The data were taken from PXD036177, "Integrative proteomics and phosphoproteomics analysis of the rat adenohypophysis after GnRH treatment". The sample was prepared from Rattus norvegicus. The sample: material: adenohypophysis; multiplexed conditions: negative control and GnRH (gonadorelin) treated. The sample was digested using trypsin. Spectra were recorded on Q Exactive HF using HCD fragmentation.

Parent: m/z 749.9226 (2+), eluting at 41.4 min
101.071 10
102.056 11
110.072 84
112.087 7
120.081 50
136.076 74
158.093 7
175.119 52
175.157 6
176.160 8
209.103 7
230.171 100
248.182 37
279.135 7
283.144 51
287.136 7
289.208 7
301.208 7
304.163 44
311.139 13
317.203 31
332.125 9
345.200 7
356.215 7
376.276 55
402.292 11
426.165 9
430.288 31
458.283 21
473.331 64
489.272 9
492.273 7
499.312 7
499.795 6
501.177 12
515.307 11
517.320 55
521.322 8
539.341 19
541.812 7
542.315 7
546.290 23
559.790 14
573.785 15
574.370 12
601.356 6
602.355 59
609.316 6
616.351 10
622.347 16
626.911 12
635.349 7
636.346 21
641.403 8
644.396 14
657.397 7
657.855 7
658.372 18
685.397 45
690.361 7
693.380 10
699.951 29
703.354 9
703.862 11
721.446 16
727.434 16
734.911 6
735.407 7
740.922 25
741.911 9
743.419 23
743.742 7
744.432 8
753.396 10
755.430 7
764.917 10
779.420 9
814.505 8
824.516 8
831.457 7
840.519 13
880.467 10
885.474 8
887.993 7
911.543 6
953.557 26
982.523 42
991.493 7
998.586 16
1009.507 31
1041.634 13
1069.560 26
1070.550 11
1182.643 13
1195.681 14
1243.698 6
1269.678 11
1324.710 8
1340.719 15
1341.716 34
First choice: [TMT6plex]-SLSPPLELEER (confident)
Elemental formula: C63[13C]4H112N15[15N]O22
Theoretical neutral mass: 1497.8242 Da
Precursor mass error: +4.3 ppm
Explained intensity: 30%
Bond coverage: 8 of 10
Organism: Rattus norvegicus
Measured neutral mass: 1497.831 Da
Assigned peaks:
  175.12 y1
  304.16 y2
  546.29 y4
  885.47 y7
  982.52 y8
  1069.56 y9
  1182.64 y10
  317.20 b1
  430.29 b2
  517.32 b3
  824.52 b6
  953.56 b7
  1195.68 b9
  158.09 y1-NH3
  287.14 y2-NH3
  499.31 b3-H2O
  289.21 a1
  402.29 a2
  740.92 p-H2O^2
  102.06 imm E
  112.09 imm R-NH3
  230.17 tag ion